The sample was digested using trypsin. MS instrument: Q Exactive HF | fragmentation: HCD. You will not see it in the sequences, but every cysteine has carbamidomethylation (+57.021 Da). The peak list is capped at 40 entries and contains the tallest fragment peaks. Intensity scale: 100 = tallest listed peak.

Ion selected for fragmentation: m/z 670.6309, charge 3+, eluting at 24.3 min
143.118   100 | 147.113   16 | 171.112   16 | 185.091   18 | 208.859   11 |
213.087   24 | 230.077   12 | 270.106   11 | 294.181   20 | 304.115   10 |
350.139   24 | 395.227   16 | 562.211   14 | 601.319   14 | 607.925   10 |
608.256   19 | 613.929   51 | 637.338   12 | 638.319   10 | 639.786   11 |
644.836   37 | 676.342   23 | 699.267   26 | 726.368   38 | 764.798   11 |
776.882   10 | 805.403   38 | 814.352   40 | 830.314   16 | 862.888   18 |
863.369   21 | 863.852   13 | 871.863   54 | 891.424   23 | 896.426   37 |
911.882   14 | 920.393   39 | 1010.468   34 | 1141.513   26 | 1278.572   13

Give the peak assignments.
147.113 (y1) | 294.181 (y2) | 395.227 (y3) | 676.342 (y6) | 896.426 (y8) | 1010.468 (y9) | 1141.513 (y10) | 1278.572 (y11) | 639.786 (y11++) | 814.352 (y14++) | 871.863 (y15++) | 920.393 (y16++) | 613.929 (y16+++) | 171.112 (b2) | 911.882 (y16-NH3++) | 143.118 (a2) | 185.091 (internal PD-CO) | 213.087 (internal PD) | 270.106 (internal PDG) | 562.211 (internal PDGYE)

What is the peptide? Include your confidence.
#1 GIPDGYEHMNGYGSHTFK (very high, 99%)